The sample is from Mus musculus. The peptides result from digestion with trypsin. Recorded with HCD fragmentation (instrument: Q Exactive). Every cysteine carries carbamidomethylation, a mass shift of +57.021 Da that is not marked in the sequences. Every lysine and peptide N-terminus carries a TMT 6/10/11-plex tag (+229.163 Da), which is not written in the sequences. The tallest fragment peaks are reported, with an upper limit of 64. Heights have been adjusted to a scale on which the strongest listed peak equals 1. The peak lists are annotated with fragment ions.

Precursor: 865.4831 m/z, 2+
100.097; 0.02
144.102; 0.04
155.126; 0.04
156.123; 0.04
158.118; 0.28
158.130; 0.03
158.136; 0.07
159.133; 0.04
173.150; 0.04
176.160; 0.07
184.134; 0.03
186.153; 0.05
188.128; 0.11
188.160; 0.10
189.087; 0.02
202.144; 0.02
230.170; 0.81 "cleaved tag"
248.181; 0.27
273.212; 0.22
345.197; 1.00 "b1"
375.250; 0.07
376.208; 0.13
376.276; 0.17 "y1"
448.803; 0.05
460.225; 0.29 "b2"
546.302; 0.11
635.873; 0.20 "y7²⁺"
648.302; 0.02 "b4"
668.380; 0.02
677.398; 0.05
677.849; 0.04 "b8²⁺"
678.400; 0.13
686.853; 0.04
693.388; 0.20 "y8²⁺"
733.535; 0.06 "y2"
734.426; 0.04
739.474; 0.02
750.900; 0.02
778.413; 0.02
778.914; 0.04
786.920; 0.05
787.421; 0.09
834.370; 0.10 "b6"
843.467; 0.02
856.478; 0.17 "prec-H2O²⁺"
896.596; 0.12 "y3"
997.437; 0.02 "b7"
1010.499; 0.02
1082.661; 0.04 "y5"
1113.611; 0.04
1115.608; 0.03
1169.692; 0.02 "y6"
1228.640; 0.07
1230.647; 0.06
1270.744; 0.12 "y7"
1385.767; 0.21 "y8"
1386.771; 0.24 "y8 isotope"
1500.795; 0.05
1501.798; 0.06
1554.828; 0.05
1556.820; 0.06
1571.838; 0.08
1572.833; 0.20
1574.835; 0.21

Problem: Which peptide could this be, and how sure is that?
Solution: N(+0.98)DTSGEYKK
How sure: 99%

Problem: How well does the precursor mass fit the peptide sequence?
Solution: The calculated m/z is 865.4824, so the error is +0.8 ppm.